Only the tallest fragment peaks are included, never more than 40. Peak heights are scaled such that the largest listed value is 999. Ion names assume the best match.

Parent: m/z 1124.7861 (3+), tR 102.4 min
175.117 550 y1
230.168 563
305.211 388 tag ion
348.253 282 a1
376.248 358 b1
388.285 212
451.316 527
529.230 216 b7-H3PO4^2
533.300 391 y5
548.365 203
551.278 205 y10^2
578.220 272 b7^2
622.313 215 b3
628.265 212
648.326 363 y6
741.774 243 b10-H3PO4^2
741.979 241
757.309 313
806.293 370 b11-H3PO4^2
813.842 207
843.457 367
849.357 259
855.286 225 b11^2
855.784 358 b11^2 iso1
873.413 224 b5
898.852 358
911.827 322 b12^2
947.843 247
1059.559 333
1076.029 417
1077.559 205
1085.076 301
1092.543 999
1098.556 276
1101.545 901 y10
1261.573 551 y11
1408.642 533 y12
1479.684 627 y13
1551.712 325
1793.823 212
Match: (+304.21)-AMDNHS(+79.97)DS(+79.97)EEELAAFC(+57.02)PQLDDSTVAR (confidence 99%)
Molecular formula: C126[13C]7H209N35[15N]2O57P2S2
Calculated monoisotopic mass: 3371.3685 Da
Matched intensity: 53%
Source protein: Reticulophagy regulator 3 (RETREG3, Q86VR2)
Organism: Homo sapiens

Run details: Organisms in this study: Homo sapiens and Bos taurus. Sample conditions: strain: Expi293; material: cell line tryptic peptides; treatment: pooled quench conditions; extract: phosphopeptide enriched (Zr IMAC); pooled channels: Tris, hydroxylamine, methylamine quench. Proteolysis: trypsin. MS instrument: Orbitrap Ascend | fragmentation: HCD.